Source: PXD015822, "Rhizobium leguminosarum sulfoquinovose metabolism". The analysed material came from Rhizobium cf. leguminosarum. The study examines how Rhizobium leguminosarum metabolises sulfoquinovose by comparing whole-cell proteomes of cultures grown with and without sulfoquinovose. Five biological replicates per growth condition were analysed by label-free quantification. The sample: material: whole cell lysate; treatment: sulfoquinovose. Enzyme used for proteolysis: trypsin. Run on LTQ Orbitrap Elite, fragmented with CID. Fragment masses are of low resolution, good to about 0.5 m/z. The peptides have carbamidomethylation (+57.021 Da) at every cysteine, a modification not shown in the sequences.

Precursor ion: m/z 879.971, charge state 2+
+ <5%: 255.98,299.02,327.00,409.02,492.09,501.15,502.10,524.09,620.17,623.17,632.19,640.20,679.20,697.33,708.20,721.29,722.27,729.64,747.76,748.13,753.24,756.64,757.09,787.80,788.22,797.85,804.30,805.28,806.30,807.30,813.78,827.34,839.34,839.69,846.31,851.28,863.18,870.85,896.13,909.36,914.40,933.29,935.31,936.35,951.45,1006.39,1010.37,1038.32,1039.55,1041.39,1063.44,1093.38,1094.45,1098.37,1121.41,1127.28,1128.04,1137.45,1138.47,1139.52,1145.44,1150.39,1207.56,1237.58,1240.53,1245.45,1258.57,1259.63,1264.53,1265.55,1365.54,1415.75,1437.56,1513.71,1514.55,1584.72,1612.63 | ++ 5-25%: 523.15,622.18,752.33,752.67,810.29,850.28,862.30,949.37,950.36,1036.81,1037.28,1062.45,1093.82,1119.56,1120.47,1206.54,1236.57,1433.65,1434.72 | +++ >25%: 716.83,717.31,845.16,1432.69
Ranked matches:
1. ALAAPESGIVEVVNYAR 0.99
Elemental formula: C78H127N21O25; Calculated monoisotopic mass: 1757.9312 Da; Cleavages seen: 13 of 16; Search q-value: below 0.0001
Peak identities: 716.83 is y13^2, 1432.69 is y13, 1433.65 is y13 13C, 752.33 is y14^2, 949.37 is y8, 622.18 is y5 or b7-18, 523.15 is y4, 850.28 is y7, 810.29 is b9, 950.36 is y8 13C, 1236.57 is b13, 1062.45 is y9, 1206.54 is y11, 721.29 is y6, 1237.58 is b13 13C, 1063.44 is y9 13C, 851.28 is y7 13C, 1207.56 is y11 13C, 909.36 is b10, 1137.45 is b12, 787.80 is y15^2, 1513.71 is b15, 524.09 is y4 13C, 640.20 is b7, 255.98 is b3, 1584.72 is b16, 1138.47 is b12 13C, 722.27 is y6 13C, 1514.55 is b15 13C, 697.33 is b8, 679.20 is b8-18